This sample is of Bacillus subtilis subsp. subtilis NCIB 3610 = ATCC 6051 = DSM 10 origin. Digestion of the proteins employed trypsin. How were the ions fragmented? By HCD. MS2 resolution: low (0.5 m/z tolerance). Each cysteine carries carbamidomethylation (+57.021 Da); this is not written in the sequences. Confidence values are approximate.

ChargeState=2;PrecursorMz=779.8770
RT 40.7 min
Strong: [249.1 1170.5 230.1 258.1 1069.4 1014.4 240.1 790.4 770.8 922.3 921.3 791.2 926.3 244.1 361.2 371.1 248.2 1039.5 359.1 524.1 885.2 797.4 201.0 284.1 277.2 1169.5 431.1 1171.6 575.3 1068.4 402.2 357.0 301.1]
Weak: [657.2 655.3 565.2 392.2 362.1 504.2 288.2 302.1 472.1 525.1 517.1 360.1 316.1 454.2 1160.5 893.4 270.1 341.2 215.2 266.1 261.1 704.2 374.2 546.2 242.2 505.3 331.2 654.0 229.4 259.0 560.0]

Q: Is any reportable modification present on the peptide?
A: No reportable modification.

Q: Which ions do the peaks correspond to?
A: 244.1 = y2 +PK, 301.1 = y3 +G, 402.2 = y4 +T, 565.2 = y5 +Y, 797.4 = y7 +TM, 926.3 = y8 +E, 1039.5 = y9 +L, 277.2 = b2 +YI, 392.2 = b3 +D, 284.1 = y3-NH3, 374.2 = b3-H2O, 249.1 = a2, 770.8 = precursor-H2O^2+

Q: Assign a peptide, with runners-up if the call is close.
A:
  YIDQLETMYTGPK (prob. 99%)

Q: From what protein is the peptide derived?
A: Toxin YxiD (yxiD, P42296), residues 186 to 198.

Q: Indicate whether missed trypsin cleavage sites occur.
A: No missed cleavages.

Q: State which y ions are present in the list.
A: y2, y3, y4, y5, y7, y8 and y9.